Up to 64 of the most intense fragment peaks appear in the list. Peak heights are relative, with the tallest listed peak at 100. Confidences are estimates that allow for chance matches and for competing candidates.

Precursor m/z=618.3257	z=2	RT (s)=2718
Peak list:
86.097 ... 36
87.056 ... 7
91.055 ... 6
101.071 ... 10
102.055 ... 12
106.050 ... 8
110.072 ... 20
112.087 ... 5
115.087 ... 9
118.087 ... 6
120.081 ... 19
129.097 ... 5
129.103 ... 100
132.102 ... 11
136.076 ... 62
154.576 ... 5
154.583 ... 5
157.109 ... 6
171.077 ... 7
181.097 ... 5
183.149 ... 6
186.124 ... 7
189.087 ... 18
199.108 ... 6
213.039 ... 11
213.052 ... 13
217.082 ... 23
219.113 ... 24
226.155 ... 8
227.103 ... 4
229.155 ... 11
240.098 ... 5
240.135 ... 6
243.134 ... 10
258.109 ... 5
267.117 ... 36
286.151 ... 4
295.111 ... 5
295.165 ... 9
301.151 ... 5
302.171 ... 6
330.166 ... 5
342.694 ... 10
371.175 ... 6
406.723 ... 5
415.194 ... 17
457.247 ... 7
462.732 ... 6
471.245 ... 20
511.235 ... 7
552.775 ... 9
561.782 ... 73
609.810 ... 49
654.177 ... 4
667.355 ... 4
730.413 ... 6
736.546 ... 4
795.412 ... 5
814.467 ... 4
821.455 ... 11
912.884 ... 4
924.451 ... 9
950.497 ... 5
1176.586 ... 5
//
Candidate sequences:
#1 REEIRQEYL: 99%
Monoisotopic mass: 1234.6306 Da
Cleavages seen: 6 of 8
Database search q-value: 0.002
Taxon: Homo sapiens
Precursor neutral mass: 1234.637 Da
Identified fragments: 86.097: imm(L/I) | 101.071: imm(Q) | 102.055: imm(E) | 112.087: imm(R-NH3) | 132.102: y(1) | 136.076: imm(Y) | 286.151: b(2) | 295.165: y(2) | 342.694: b(5)++ | 406.723: b(6)++ | 415.194: b(3) | 462.732: b(7)-NH3++ | 471.245: b(7)++ | 552.775: b(8)++ | 609.810: precursor-NH3++ | 667.355: b(5)-NH3 | 795.412: b(6)-NH3 | 821.455: y(6) | 924.451: b(7)-NH3 | 950.497: y(7)

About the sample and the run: The sample was taken from Homo sapiens. Sample details: strain: HAP1; material: cultured cells; extract: HLA class I immunopeptides (W6/32 immunoprecipitation). The peptides under study were measured in the absence of a protease digestion step. Fragmentation by HCD; spectra measured on Q Exactive HF.